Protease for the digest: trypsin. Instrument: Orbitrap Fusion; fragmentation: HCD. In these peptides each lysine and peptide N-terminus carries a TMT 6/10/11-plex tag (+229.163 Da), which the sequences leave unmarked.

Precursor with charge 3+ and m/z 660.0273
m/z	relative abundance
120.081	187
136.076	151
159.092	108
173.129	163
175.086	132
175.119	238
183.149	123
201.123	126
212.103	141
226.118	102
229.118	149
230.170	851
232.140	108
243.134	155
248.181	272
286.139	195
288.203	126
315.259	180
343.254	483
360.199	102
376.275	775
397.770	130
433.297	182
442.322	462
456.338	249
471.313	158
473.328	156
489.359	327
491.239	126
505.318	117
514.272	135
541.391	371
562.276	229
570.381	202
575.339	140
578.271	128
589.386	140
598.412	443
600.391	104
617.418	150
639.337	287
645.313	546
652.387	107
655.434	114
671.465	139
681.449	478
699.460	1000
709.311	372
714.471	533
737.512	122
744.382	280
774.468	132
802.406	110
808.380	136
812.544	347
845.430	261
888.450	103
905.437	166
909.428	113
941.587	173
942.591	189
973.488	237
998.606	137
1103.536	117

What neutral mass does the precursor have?
1977.060 Da, which is the difference m/z − 1.00728 multiplied by 3.

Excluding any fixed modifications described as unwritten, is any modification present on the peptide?
Yes. On the peptide: oxidation on M12.

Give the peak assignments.
175.119 y1+
230.170 intact tag
232.140 y2+
315.259 a1+
343.254 b1+
360.199 y3+
442.322 b2+
491.239 y4+
541.391 b3+
562.276 y5+
598.412 b4+
645.313 y6-CH4SO+
671.465 a5+
681.449 b5-H2O+
699.460 b5+
709.311 y6+
744.382 y7-CH4SO+
808.380 y7+
812.544 b6+
845.430 y8-CH4SO+
909.428 y8+
941.587 b7+
942.591 b7+ 13C
973.488 y10-CH4SO+
998.606 b8+

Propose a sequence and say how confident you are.
LVVGTLEGATVM(ox)AMQGR
How sure: good
Other candidates: LVVGTLEGATVMAM(ox)QGR, speculative
The site of the modification is ambiguous.

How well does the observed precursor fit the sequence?
Theoretical m/z 660.0269; mass error +0.5 ppm.